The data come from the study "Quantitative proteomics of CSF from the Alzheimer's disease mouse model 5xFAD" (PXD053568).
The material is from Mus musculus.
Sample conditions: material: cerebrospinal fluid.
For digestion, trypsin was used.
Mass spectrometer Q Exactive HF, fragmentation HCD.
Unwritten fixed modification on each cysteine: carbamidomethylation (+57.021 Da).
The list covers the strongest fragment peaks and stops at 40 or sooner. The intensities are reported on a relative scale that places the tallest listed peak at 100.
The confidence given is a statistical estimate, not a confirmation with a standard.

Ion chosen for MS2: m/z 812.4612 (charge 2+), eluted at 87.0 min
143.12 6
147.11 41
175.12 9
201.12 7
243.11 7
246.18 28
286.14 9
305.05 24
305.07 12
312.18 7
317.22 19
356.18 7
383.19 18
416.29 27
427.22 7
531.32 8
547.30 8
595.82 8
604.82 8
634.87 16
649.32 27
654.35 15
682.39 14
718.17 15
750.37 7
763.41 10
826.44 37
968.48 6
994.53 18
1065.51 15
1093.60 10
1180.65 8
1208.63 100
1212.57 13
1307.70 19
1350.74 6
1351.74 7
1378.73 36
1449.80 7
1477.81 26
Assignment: (+27.99)-VLDAVRGSPAVDVAVK (prob. 0.85)
Intensity explained: 73%
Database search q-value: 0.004
Source protein: Transthyretin (Ttr, P07309)
Protein positions: 36-51
Protein's organism: Mus musculus
Neutral mass: 1622.908 Da
Stretches of unproven order: V1-D3, V5-R6, G7-S8, P9-A10
Ions assigned: y1 at 147.11, y2 at 246.18, y3 at 317.22, y4 at 416.29, y5 at 531.32, y13++ at 634.87, b3 at 356.18, b4 at 427.22, b6 at 682.39, b8 at 826.44, b10 at 994.53, b11 at 1093.60, b11++ at 547.30, b12 at 1208.63, b12++ at 604.82, b13 at 1307.70, b13++ at 654.35, b14 at 1378.73, b15 at 1477.81, b12-H2O++ at 595.82, a14 at 1350.74, int(DAV) at 286.14, int(PAVD) at 383.19, a14 iso1 at 1351.74